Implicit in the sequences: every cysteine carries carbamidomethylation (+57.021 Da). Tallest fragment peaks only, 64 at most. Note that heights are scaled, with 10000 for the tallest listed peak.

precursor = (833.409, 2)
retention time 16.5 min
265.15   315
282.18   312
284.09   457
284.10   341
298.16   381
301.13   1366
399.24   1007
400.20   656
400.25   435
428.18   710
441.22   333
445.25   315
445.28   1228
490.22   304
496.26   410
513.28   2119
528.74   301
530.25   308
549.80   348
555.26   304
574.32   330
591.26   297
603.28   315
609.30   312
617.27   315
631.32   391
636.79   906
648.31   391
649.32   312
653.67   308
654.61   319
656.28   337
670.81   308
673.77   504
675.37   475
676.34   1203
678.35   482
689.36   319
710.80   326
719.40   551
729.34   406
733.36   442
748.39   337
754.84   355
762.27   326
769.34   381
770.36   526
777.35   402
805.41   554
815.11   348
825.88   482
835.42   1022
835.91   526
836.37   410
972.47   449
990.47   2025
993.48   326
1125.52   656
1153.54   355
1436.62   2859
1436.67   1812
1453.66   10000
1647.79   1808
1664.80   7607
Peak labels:
* 445.28 = y4
* 574.32 = y5 +E
* 675.37 = y6 +T
* 990.47 = y9 +GEE
* 1153.54 = y10 +Y
* 1453.66 = y12 +WN
* 399.24 = b3 +IVW
* 513.28 = b4 +N
* 676.34 = b5 +Y
* 733.36 = b6 +G
* 972.47 = y9-H2O
* 1436.62 = y12-NH3
* 496.26 = b4-NH3
* 301.13 = internal-WN
* 400.20 = internal-VWN
ID: IVWNYGEETELNAK
Match confidence: 0.99
Other candidates: none found
Mods: none
Chemical formula: C75H112N18O25
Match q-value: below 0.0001
Protein match: Respiratory growth induced protein 2 (RGI2, P40188)
Protein positions: 121-134
Organism: Saccharomyces cerevisiae
Observed mass: 1664.803 Da

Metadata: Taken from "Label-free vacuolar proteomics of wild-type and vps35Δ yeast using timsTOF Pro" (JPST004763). The sample originates from Saccharomyces cerevisiae. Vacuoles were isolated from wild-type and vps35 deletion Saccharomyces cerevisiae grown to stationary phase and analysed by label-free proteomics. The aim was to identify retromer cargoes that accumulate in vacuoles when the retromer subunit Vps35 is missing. Sample conditions: strain: BY4741; material: isolated vacuoles; genotype: vps35 deletion; time: stationary phase. enzyme=trypsin. Measured on timsTOF Pro.